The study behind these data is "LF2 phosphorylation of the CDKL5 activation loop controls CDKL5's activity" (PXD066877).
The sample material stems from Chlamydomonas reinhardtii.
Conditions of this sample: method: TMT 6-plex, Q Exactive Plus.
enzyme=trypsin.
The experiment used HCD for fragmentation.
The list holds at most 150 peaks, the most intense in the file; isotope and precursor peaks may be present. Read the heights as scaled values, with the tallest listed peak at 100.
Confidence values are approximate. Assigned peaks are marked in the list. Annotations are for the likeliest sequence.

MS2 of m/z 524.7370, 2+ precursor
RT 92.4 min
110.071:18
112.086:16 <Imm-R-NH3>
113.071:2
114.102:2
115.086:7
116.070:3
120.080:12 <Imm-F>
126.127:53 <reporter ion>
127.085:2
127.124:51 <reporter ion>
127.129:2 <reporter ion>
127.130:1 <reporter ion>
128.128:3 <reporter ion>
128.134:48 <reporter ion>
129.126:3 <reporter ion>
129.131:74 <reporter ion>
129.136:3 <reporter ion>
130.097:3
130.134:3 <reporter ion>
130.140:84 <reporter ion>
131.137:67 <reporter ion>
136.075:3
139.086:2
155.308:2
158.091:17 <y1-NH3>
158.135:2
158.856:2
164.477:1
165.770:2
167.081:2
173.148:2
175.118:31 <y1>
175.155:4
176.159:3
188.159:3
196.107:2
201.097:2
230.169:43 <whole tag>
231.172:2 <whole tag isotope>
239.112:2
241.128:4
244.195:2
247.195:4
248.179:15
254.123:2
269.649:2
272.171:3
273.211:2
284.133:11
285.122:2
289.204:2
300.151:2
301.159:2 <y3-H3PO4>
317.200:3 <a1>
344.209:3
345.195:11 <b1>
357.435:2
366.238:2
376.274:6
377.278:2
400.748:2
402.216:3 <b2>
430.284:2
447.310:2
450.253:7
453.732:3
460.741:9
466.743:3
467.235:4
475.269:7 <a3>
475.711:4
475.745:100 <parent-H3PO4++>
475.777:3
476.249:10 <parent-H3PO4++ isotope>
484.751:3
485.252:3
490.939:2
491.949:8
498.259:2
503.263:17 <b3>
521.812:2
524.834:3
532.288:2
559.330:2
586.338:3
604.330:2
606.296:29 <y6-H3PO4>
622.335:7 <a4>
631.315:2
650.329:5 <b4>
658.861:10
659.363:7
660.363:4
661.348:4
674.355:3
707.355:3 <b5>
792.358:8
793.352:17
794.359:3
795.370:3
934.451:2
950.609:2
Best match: [TMT6plex]-DGTFGS[Phospho]R
Probability: 0.99
Modified residues: a TMT 6/10/11-plex tag on the N-terminus and phosphorylation on S6; Elemental formula: C38[13C]4H67N11[15N]O17P; Calculated monoisotopic mass: 1047.4589 Da; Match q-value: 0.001; Protein: Uncharacterized protein (CHLRE_01g009800v5, A8JCZ9); Protein positions: 281-287; Precursor neutral mass: 1047.459 Da